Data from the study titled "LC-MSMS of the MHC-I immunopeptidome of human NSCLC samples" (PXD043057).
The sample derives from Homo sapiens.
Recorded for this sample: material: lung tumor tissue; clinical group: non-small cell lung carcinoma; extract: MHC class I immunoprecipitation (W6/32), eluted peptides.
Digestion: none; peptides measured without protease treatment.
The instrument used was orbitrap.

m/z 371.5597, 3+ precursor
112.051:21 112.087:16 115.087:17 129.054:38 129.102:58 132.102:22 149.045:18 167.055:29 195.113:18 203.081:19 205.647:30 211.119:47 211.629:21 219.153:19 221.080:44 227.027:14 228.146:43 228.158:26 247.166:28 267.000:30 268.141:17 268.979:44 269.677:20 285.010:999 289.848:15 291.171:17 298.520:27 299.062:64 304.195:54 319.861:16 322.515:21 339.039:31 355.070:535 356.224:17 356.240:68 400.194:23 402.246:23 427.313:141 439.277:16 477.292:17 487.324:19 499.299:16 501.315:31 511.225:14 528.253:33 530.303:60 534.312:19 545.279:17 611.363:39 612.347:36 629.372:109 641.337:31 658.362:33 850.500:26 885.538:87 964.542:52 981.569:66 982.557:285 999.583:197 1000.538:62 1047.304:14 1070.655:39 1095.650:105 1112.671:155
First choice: ARKVQQRNL (confidence 90%)
Molecular formula: C46H85N19O13
Share of listed intensity explained: 16%
Cleavages seen: 6 of 8
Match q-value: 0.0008
From protein: Cytoplasmic dynein 1 heavy chain 1 (DYNC1H1, Q14204)
Organism: Homo sapiens
Residues whose order the peaks leave open: A1-R2, R7-N8
Explained peaks: imm(R-NH3) at 112.087 | y1 at 132.102 | b2-NH3 at 211.119 | b4-H2O 2+ at 219.153 | b2 at 228.146 | b4 2+ at 228.158 | b3 at 356.240 | y3 at 402.246 | y4 at 530.303 | y5-NH3 at 641.337 | y5 at 658.362 | b7-NH3 at 850.500 | b8-NH3 at 964.542 | b8 at 981.569 | precursor at 1112.671